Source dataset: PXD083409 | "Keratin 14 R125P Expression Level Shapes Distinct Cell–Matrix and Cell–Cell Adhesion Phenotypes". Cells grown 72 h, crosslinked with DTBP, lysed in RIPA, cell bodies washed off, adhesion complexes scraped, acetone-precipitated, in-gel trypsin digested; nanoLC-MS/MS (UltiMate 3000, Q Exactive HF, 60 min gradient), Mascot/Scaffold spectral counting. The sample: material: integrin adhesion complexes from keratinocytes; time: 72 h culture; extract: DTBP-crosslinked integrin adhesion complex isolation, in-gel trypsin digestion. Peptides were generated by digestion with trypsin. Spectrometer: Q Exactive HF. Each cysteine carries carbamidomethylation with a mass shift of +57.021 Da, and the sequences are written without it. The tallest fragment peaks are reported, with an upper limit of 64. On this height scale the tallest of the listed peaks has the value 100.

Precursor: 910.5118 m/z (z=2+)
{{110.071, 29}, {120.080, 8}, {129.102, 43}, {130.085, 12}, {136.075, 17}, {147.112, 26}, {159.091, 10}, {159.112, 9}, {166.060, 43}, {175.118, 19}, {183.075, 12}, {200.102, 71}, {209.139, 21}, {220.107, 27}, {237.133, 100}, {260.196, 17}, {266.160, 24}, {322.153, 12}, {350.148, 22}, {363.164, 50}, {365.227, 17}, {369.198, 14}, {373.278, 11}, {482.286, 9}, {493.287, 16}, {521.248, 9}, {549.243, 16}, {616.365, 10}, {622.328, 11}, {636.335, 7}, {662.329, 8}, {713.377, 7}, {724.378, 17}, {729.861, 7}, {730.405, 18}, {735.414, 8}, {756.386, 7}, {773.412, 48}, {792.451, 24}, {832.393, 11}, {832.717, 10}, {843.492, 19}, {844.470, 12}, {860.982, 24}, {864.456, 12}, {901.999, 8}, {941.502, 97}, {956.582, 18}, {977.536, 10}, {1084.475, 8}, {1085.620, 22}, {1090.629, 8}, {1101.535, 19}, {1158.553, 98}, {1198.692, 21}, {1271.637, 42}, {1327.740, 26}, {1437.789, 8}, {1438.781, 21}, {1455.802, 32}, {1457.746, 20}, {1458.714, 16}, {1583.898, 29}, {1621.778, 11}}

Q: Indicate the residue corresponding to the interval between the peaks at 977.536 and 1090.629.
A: Spacing 113.093 -> leucine or isoleucine (L/I), residue mass 113.084.

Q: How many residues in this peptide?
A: The peptide has 15 residues.

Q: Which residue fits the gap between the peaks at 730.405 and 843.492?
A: Gap of 113.087 observed, consistent with residue mass 113.084 for leucine or isoleucine (L/I).

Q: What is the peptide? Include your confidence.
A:
1) VHKQELELLNNELLK	0.90

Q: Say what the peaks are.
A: 110.071 (H immonium), 129.102 (y1-H2O), 130.085 (y1-NH3), 147.112 (y1), 209.139 (a2), 237.133 (b2), 260.196 (y2), 266.160 (internal HK), 365.227 (b3), 373.278 (y3), 493.287 (b4), 616.365 (y5), 622.328 (b5), 713.377 (y6-NH3), 724.378 (b12++), 730.405 (y6), 735.414 (b6), 792.451 (y13++), 843.492 (y7), 860.982 (y14++), 864.456 (b7), 901.999 (parent-NH3++), 956.582 (y8), 977.536 (b8), 1085.620 (y9), 1090.629 (b9), 1198.692 (y10), 1327.740 (y11), 1437.789 (y12-H2O), 1438.781 (y12-NH3), 1455.802 (y12), 1583.898 (y13)

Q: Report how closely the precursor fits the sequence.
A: The m/z should be 910.5175 in theory, so the error is -6.2 ppm.

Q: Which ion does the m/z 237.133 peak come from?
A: You are looking at b2 at m/z 237.133, which corresponds to the first 2 residues (VH), charge 1+.

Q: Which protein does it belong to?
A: Angiopoietin-related protein 2 (ANGPTL2, Q9UKU9), residues 84 to 98.

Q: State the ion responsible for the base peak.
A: Ion: b2. m/z: 237.133. Corresponds to the first 2 residues (VH), charge 1+.